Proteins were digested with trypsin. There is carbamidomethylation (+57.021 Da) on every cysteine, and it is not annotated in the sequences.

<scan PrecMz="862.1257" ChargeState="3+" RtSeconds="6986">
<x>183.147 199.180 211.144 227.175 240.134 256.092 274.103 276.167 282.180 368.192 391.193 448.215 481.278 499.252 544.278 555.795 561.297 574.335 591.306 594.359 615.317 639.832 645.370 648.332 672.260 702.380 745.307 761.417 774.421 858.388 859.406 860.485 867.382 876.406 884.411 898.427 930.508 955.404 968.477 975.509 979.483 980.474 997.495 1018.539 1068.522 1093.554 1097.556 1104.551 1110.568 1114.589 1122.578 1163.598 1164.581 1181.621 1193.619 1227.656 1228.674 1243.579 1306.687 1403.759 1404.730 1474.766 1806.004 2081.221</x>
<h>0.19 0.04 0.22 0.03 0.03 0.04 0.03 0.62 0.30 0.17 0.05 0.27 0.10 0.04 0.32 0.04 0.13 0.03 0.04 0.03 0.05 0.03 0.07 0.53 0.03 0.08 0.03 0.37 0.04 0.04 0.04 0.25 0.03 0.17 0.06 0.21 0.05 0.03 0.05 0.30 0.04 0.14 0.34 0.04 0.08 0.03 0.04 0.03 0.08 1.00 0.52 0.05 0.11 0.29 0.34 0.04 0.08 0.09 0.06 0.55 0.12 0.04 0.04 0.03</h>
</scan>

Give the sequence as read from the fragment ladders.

With a charge of 3+, the precursor at m/z 862.1257 amounts to 2583.355 Da as a neutral molecule.

From a start of water plus a proton (19.018), the y ions read from the C-terminal end:
y2 276.167: +257.149 = a gap consistent with E + K, or R + T
y3 391.193: +115.026 = D
y4 448.215: +57.022 = G
y5 561.297: +113.082 = L/I
y6 648.332: +87.035 = S
y7 761.417: +113.085 = L/I
y8 860.485: +99.068 = V
y9 975.509: +115.024 = D
y10 1122.578: +147.069 = F
y11 1193.619: +71.041 = A
y12 1306.687: +113.068 = L/I
y13 1403.759: +97.072 = P
What is left from the last y ion to MH+: 1180.60 = a gap, left open

b ions, from the N-terminus, starting at a proton (1.007):
b2 227.175: +226.168 = a gap consistent with L/I + L/I
b? 898.427: +671.252 = a gap, left open
b? 997.495: +99.068 = V
b? 1110.568: +113.073 = L/I
b? 1181.621: +71.053 = A

These singly charged ions give only part of the sequence: {226.168}{671.252}VLAPLAFDVLSLGD{257.149}. L is written for L/I.

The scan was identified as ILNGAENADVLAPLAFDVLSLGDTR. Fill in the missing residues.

- IL: calculated 226.168, observed 226.168
- NGAENAD: calculated 671.251, observed 671.252
- TR: calculated 257.149, observed 257.149
The peptide's calculated mass is 2583.354 Da.

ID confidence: 99%
Peak assignments: a2 = 199.180; PL internal = 211.144; b2 = 227.175; GDT-H2O internal = 256.092; GDT internal = 274.103; y2 = 276.167; LAP internal = 282.180; y3 = 391.193; y4 = 448.215; y5-NH3 = 544.278; y5 = 561.297; y6 = 648.332; y13(2+) = 702.380; y7 = 761.417; y8 = 860.485; b9 = 898.427; y9 = 975.509; b10-H2O = 979.483; b10-NH3 = 980.474; b10 = 997.495; b11-NH3 = 1093.554; b11 = 1110.568; y10 = 1122.578; b12-H2O = 1163.598; b12-NH3 = 1164.581; b12 = 1181.621; y11 = 1193.619; y12 = 1306.687; y13 = 1403.759